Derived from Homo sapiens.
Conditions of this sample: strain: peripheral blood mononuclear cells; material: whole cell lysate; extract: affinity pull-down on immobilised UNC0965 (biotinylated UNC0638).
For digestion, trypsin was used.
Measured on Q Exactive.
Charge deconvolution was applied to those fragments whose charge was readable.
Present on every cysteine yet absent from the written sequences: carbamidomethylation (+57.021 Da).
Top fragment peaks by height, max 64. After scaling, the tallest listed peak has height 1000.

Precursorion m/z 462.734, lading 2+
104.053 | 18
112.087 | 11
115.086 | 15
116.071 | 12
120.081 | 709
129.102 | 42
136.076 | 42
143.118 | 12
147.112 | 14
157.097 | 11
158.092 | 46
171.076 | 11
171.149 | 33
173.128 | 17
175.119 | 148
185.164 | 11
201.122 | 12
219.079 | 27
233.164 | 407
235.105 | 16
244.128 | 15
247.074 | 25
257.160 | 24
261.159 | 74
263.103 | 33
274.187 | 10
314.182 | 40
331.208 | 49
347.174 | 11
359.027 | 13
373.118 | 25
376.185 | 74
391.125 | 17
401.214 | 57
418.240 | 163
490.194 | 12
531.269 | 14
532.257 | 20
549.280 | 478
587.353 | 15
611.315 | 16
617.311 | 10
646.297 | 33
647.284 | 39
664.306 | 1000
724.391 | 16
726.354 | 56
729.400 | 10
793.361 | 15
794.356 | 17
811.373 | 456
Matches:
* LFDMSGVR | 0.99
Modified residues: none
Backbone bonds with an ion: 7 of 7
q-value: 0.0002
Residues the ladder does not order: none
Peak labels:
* 104.053 = imm. M
* 112.087 = imm. R-NH3
* 120.081 = imm. F
* 129.102 = internal GV-CO
* 157.097 = internal GV
* 158.092 = y1-NH3
* 175.119 = y1
* 219.079 = internal MS
* 233.164 = a2
* 235.105 = internal FD-CO
* 244.128 = internal SGV
* 247.074 = internal DM
* 257.160 = y2-NH3
* 261.159 = b2
* 263.103 = internal FD
* 274.187 = y2
* 314.182 = y3-NH3
* 331.208 = y3
* 376.185 = b3
* 391.125 = internal DMSG
* 401.214 = y4-NH3
* 418.240 = y4
* 531.269 = y5-H2O
* 532.257 = y5-NH3
* 549.280 = y5
* 646.297 = y6-H2O
* 647.284 = y6-NH3
* 664.306 = y6
* 793.361 = y7-H2O
* 811.373 = y7